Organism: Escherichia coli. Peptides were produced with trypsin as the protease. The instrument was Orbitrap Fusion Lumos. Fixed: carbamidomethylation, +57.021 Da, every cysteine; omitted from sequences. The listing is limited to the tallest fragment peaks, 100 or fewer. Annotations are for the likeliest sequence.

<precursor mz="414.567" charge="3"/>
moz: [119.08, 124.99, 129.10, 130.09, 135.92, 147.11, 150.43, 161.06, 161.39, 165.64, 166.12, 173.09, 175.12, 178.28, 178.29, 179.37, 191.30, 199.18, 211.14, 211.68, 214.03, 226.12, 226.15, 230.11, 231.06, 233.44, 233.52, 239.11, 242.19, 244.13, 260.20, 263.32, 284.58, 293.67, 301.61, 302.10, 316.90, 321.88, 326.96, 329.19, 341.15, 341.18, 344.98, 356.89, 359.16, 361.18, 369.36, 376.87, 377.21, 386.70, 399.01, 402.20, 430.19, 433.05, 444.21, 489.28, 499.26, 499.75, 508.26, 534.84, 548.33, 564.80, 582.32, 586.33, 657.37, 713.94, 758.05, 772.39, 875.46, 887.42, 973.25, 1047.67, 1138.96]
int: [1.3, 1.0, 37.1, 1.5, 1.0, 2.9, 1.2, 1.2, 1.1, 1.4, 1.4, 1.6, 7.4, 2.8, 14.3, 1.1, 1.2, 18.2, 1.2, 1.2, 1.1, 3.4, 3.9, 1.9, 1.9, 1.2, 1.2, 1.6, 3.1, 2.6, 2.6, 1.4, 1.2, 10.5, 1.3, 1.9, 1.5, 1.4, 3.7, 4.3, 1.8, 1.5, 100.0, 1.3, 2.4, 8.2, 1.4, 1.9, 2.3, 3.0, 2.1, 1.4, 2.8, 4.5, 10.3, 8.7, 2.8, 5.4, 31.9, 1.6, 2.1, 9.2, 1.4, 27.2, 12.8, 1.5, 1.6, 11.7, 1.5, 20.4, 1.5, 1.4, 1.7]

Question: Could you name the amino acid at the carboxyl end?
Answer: Residue: arginine (R).

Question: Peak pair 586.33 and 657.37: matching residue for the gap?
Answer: The difference is 71.04, which corresponds to alanine (A), residue mass 71.04.

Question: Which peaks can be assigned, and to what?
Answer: [(175.12, "y1 +R"), (361.18, "y3 +GE"), (489.28, "y4 +K"), (586.33, "y5 +P"), (293.67, "y5^2"), (657.37, "y6 +A"), (329.19, "y6^2"), (772.39, "y7 +D"), (386.70, "y7^2"), (887.42, "y8 +D"), (444.21, "y8^2"), (508.26, "y9^2 +K"), (564.80, "y10^2 +L"), (376.87, "y10^3"), (377.21, "b7^2"), (499.26, "y9-H2O^2"), (499.75, "y9-NH3^2"), (199.18, "a2"), (226.15, "int PK"), (231.06, "int DD"), (242.19, "int LK"), (244.13, "int KD"), (302.10, "int DDA"), (359.16, "int KDD"), (430.19, "int KDDA")]

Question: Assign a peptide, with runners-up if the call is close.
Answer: LLKDDAPKGER
Confidence in the match: 0.99